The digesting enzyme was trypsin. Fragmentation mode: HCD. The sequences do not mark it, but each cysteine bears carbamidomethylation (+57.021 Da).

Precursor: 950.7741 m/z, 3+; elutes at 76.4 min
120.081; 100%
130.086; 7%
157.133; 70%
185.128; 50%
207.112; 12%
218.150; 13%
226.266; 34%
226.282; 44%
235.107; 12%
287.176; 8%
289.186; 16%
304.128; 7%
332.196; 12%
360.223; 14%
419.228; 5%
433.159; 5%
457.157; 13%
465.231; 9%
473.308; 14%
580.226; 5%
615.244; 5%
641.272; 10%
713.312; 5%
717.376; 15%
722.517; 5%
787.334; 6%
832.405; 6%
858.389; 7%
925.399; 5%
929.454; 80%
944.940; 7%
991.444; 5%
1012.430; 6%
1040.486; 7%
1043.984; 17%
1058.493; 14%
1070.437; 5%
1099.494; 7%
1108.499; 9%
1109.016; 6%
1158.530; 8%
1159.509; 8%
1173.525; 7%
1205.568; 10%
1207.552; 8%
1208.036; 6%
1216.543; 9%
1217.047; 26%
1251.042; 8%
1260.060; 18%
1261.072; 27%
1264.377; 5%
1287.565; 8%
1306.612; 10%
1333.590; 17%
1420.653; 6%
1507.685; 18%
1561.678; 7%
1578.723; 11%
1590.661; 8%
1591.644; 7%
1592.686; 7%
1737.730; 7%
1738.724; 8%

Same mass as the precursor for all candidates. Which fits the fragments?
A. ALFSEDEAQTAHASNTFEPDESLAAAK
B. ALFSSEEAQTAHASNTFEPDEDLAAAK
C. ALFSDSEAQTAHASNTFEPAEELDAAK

Candidate B: ALFSSEEAQTAHASNTFEPDEDLAAAK. Count the b and y ions that match: 11 for A, 23 for B and 8 for C.

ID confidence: 99%
Fragment ions:
y2	218.150
y3	289.186
y4	360.223
y5	473.308
y7	717.376
y8	832.405
y9	929.454
y9^2	465.231
y10	1058.493
y11	1205.568
y12	1306.612
y13	1420.653
y14	1507.685
y15	1578.723
y16^2	858.389
y20^2	1043.984
y21^2	1108.499
y23^2	1216.543
y24^2	1260.060
y25^2	1333.590
b2	185.128
b3	332.196
b4	419.228
y1-NH3	130.086
y10-H2O	1040.486
y21-H2O^2	1099.494
y23-NH3^2	1208.036
y24-H2O^2	1251.042
a2	157.133
int FS-CO	207.112
int FS	235.107
int SSEE	433.159
int PDED	457.157
int PDEDLA	641.272
imm(F)	120.081
y23^2+i	1217.047